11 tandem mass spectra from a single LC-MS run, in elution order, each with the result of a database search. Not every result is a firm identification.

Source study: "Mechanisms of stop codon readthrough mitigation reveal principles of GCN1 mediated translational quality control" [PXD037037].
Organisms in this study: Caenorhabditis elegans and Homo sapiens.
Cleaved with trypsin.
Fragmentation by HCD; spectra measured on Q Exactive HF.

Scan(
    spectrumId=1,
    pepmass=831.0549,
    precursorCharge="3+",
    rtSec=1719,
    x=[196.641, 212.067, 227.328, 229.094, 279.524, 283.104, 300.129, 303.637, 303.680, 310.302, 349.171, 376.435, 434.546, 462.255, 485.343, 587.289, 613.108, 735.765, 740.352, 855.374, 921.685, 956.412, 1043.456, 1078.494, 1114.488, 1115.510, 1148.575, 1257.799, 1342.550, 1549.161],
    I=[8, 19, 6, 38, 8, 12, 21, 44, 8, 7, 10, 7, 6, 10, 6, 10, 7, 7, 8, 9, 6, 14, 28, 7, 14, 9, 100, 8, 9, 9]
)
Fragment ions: none
Best match: unknown

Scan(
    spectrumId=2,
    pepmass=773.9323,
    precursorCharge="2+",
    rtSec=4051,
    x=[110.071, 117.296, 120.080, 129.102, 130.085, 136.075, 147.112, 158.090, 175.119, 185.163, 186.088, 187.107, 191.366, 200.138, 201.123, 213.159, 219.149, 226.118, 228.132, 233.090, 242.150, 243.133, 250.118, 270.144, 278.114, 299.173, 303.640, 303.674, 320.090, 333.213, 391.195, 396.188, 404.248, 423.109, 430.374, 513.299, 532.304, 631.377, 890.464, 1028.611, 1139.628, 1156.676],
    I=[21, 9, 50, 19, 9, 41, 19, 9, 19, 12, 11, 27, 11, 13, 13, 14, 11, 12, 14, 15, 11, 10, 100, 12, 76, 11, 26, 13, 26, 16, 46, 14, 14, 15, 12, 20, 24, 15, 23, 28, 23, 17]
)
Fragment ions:
* 129.102 = y1-H2O
* 130.085 = y1-NH3
* 136.075 = immonium Y
* 147.112 = y1
* 158.090 = int(QG-CO)
* 185.163 = int(LV-CO)
* 186.088 = int(QG)
* 200.138 = int(IN-CO)
* 213.159 = int(LV)
* 228.132 = int(IN)
* 242.150 = int(IQ)
* 250.118 = a2
* 278.114 = b2
* 299.173 = int(IQG)
* 333.213 = y2
* 391.195 = b3
* 404.248 = y3
* 532.304 = y4
* 631.377 = y5
* 1028.611 = y9
* 1139.628 = y10-NH3
* 1156.676 = y10
Best match: NYIQGINLVQAK(cm)K [medium]

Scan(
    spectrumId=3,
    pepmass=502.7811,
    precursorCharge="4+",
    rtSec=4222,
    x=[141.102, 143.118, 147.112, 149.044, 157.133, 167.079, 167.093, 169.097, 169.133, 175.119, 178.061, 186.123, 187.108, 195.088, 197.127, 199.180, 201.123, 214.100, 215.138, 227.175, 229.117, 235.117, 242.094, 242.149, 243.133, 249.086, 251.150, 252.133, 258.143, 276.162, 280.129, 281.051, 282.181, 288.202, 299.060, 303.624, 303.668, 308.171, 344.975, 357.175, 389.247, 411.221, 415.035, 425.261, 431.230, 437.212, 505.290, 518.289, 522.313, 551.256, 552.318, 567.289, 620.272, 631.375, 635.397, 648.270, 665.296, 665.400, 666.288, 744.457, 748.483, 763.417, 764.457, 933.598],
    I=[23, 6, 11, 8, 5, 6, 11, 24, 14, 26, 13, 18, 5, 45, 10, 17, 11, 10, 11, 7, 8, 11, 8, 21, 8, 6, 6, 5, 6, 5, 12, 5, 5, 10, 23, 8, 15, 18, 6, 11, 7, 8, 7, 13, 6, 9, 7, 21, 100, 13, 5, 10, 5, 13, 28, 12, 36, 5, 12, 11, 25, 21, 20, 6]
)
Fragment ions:
* 141.102 = int(PA-CO)
* 167.093 = a2
* 169.097 = int(PA)
* 175.119 = y1
* 195.088 = b2
* 199.180 = int(LL-CO)
* 215.138 = int(LE-CO)
* 227.175 = int(LL)
* 235.117 = int(PH)
* 243.133 = int(LE)
* 251.150 = int(HL)
* 282.181 = int(PAL)
* 288.202 = y2
* 308.171 = b3
* 357.175 = int(LEN)
* 411.221 = int(PALE)
* 425.261 = y3
* 437.212 = b4
* 505.290 = y4-NH3
* 522.313 = y4
* 551.256 = b5
* 635.397 = y5
* 648.270 = b6-NH3
* 665.296 = b6
* 748.483 = y6
* 933.598 = y7
Best match: GHLENNPALEK(cam)LLPHIR [medium]

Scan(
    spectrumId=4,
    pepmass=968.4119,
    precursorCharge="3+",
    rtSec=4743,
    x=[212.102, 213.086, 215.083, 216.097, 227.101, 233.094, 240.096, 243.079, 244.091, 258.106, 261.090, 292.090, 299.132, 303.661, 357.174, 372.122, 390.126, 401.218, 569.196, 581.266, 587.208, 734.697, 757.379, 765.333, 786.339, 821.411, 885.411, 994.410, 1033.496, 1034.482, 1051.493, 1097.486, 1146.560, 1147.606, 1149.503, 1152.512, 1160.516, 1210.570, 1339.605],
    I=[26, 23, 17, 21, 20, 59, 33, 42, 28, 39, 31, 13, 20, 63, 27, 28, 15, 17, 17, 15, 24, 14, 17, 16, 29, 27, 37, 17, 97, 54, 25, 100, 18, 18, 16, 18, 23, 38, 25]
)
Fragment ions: none
Best match: not identified

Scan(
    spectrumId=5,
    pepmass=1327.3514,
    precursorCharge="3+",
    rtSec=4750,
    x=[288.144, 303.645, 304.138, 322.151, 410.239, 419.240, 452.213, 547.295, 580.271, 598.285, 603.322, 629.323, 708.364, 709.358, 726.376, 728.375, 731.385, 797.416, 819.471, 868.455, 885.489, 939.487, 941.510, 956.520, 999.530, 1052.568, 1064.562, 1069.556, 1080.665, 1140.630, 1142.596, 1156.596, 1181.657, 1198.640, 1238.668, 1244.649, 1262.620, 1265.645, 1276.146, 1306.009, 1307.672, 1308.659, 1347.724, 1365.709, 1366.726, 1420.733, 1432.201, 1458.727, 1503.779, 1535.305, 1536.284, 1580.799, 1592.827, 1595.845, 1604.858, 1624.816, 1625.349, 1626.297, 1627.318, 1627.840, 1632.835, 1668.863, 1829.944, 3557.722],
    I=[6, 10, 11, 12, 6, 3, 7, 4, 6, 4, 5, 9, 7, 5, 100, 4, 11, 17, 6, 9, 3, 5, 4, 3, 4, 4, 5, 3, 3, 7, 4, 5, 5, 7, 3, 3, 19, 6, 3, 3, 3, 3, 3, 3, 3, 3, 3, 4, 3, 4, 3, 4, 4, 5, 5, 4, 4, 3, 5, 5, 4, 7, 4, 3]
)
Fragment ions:
* 304.138 = b3-H2O
* 322.151 = b3
* 410.239 = int(PAIQ)
* 419.240 = int(HPAI)
* 452.213 = int(PPQE)
* 580.271 = int(PPQEQ)
* 603.322 = b6
* 629.323 = y5
* 708.364 = y6-H2O
* 709.358 = y6-NH3
* 726.376 = y6
* 731.385 = b7
* 797.416 = y7
* 868.455 = y8
* 939.487 = y9
* 941.510 = b9
* 999.530 = b19++
* 1052.568 = y10
* 1140.630 = b11
* 1156.596 = b22++
* 1306.009 = prec-CH4SO+++
* 1307.672 = y25++
* 1347.724 = b26++
* 1366.726 = b13
* 1420.733 = y27++
* 1458.727 = y14
* 1604.858 = y16-CH4SO
* 1625.349 = y31++
* 1627.840 = b32++
* 1668.863 = y16
* 1829.944 = y35++
Best match: SPHPAIQPLQAPQ(deam)PAVHVQGQEPLTASM(ox)LAAAPPQEQK [low] or SPHPAIQPLQAPQPAVHVQ(deam)GQEPLTASM(ox)LAAAPPQEQK [very low]
Localization is not certain.

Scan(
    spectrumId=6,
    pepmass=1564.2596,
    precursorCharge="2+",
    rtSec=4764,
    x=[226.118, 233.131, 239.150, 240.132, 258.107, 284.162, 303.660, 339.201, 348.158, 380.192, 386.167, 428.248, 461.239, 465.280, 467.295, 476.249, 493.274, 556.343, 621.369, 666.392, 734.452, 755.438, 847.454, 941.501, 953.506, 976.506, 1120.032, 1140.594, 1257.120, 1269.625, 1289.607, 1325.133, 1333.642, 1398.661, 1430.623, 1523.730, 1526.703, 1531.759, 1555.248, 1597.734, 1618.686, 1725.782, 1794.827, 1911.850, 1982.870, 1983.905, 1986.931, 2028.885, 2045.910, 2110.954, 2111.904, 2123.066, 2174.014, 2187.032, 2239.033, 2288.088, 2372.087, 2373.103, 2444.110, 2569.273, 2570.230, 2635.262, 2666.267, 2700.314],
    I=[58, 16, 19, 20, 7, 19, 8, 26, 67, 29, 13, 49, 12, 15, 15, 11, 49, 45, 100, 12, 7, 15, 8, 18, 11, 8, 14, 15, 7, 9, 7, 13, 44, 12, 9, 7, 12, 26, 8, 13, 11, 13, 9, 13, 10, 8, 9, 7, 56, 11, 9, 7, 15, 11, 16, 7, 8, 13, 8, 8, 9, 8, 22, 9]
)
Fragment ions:
* 258.107 = int(GEA)
* 284.162 = b3-CH4SO
* 339.201 = int(PQL)
* 348.158 = b3
* 380.192 = int(PGPQ)
* 386.167 = int(EAQG)
* 428.248 = y4
* 461.239 = b4
* 467.295 = int(PQLK)
* 493.274 = int(PGPQL)
* 556.343 = y5
* 621.369 = int(PGPQLK)
* 755.438 = y7
* 941.501 = y9
* 953.506 = b9
* 1140.594 = y11
* 1269.625 = y12
* 1325.133 = y24-NH3++
* 1333.642 = y24++
* 1398.661 = y13
* 1531.759 = prec-CH4SO++
* 1555.248 = prec-NH3++
* 1986.931 = b17
* 2028.885 = y18-NH3
* 2045.910 = y18
* 2174.014 = y19
* 2372.087 = b21
* 2373.103 = b21 13C
* 2635.262 = b24-CH4SO
* 2666.267 = y24
Best match: TVM(ox)IPGPQLKPEEEYEEAQGEAQKPQLA picked at isotope +1 [fairly high]
Calculated mass: 3125.5227 Da; Intensity explained: 64%; Bonds covered: 11 of 27; Protein: Large ribosomal subunit protein mL45 (MRPL45, Q9BRJ2)

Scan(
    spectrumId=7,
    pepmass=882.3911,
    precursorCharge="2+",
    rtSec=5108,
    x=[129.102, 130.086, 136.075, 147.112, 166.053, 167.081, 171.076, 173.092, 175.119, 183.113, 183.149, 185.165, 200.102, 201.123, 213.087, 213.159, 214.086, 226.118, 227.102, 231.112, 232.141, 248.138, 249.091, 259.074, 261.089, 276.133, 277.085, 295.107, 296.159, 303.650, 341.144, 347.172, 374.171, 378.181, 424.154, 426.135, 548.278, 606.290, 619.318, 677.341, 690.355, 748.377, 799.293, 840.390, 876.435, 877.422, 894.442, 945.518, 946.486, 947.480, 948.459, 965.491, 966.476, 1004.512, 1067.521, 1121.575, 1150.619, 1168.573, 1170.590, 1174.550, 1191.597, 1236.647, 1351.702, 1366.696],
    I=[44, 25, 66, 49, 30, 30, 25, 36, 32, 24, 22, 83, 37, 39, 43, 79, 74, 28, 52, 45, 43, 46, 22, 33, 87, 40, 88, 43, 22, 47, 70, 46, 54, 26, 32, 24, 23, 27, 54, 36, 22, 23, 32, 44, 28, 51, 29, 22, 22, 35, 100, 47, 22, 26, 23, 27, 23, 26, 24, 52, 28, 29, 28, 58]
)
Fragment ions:
* 248.138 = a2
* 261.089 = y2-H2O
* 276.133 = b2
* 347.172 = b3
* 374.171 = int(PEF)
* 424.154 = int(EFM(ox))
* 426.135 = y3
* 548.278 = int(PIHAE)
* 619.318 = int(PIHAEA)
* 677.341 = b6-NH3
* 748.377 = b7-NH3
* 799.293 = y6
* 876.435 = b8-H2O
* 877.422 = b8-NH3
* 894.442 = b8
* 947.480 = b9-H2O
* 948.459 = b9-NH3
* 965.491 = b9
* 1174.550 = b11-NH3
* 1191.597 = b11
Best match: QFAPIHAEAPEFM(ox)EM [medium] or QFAPIHAEAPEFMEM(ox) [very low]
Localization is not certain.

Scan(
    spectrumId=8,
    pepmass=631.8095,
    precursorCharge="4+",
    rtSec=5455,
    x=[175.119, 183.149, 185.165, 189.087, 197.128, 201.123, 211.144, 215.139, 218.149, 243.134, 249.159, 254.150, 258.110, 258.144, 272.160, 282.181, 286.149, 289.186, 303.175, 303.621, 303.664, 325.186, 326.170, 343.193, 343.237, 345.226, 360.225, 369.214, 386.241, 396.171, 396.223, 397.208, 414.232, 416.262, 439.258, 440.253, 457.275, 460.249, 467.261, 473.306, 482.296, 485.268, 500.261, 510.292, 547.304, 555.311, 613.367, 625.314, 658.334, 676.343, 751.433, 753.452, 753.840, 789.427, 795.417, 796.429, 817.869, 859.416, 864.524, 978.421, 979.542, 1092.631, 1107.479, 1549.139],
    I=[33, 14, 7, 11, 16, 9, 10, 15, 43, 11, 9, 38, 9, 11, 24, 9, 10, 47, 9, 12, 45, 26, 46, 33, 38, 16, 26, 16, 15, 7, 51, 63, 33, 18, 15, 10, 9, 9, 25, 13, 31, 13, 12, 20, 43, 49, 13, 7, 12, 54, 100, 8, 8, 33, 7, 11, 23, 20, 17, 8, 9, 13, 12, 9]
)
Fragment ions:
* 175.119 = y1
* 249.159 = a2
* 286.149 = y2-NH3
* 303.175 = y2
* 416.262 = y3
* 500.261 = y8-H2O++
* 547.304 = y4
* 625.314 = b5
* 658.334 = y5-H2O
* 676.343 = y5
* 789.427 = y6
* 817.869 = b14++
* 859.416 = b7
Best match: IYNHPPHPTM(ox)SVDEVLEMLQR picked at isotope +2 [fairly high]
Calculated mass: 2521.2094 Da; Intensity explained: 20%; Bonds covered: 9 of 20; Protein: CCR4-NOT transcription complex subunit 1 (CNOT1, A5YKK6)

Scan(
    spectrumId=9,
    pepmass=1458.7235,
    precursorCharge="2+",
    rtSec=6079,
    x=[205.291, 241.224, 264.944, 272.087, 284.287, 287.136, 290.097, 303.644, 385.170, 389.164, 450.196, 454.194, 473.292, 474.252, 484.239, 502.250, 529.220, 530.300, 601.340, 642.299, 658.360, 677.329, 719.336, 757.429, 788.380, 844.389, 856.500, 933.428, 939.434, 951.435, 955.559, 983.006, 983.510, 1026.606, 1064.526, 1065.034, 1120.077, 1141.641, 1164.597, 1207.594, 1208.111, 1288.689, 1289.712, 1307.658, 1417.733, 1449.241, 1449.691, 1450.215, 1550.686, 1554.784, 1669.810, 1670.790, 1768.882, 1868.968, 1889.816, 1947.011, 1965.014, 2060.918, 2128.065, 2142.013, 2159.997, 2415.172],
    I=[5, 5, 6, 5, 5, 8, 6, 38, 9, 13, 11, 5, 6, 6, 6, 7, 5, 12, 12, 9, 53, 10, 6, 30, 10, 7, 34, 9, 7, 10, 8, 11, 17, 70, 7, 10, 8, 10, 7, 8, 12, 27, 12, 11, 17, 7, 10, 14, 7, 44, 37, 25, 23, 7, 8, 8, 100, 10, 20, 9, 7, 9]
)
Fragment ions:
* 272.087 = int(SDS-H2O)
* 287.136 = int(SAQ)
* 290.097 = int(SDS)
* 389.164 = b4
* 450.196 = int(SAQY)
* 473.292 = y5
* 474.252 = a5
* 484.239 = b5-H2O
* 502.250 = b5
* 530.300 = y6
* 601.340 = y7
* 642.299 = b7-H2O
* 658.360 = y8
* 757.429 = y9
* 788.380 = b8
* 856.500 = y10
* 933.428 = b9-H2O
* 951.435 = b9
* 955.559 = y11
* 983.006 = y20++
* 983.510 = y20++ 13C
* 1026.606 = y12
* 1064.526 = y21++
* 1065.034 = y21++ 13C
* 1120.077 = y22-NH3++
* 1141.641 = y13
* 1207.594 = y24++
* 1288.689 = y14
* 1307.658 = y26++
* 1417.733 = y15
* 1449.241 = prec-H2O++
* 1449.691 = prec-NH3++
* 1554.784 = y16
* 1669.810 = y17
* 1768.882 = y18
* 1889.816 = b17
* 1947.011 = y20-H2O
* 1965.014 = y20
* 2128.065 = y21
* 2142.013 = b20-NH3
Best match: VSDSISAQYPVVDHEFDAVVVGAGGAGLR picked at isotope +1 [fairly high]
Calculated mass: 2914.4461 Da; Intensity explained: 77%; Bonds covered: 19 of 28; Protein: Succinate dehydrogenase [ubiquinone] flavoprotein subunit, mitochondrial (SDHA, P31040)

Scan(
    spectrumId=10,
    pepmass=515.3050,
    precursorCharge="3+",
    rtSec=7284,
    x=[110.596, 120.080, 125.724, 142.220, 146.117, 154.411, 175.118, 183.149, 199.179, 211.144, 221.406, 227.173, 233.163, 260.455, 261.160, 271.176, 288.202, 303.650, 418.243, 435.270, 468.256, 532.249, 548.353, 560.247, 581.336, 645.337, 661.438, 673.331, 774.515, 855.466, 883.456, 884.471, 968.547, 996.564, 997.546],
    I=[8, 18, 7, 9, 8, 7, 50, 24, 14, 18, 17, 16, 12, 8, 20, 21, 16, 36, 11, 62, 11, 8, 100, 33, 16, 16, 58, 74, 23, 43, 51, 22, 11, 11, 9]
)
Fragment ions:
* 120.080 = immonium F
* 175.118 = y1
* 183.149 = int(LP-CO)
* 199.179 = int(LI-CO)
* 211.144 = int(LP)
* 227.173 = int(LI)
* 233.163 = int(IF-CO)
* 261.160 = int(IF)
* 271.176 = b2
* 288.202 = y2
* 418.243 = y3-NH3
* 435.270 = y3
* 532.249 = a4
* 548.353 = y4
* 560.247 = b4
* 645.337 = a5
* 661.438 = y5
* 673.331 = b5
* 774.515 = y6
Best match: LR(cit)EC(cam)LPLIIFLR [very low]

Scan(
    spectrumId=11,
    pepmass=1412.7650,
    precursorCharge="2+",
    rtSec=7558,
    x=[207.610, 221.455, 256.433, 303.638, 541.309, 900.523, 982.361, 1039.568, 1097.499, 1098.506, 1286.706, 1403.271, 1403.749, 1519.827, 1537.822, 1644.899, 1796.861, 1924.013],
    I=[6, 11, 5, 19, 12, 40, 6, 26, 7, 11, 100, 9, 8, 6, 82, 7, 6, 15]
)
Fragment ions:
* 541.309 = y5-NH3
* 900.523 = y8
* 1039.568 = y19++
* 1286.706 = b11
* 1403.271 = prec-H2O++
* 1403.749 = prec-NH3++
* 1519.827 = y14-H2O
* 1537.822 = y14
* 1924.013 = b17
Best match: LQYLIDLGRVDPSQPIDLTQLVNGR picked at isotope +1 [low]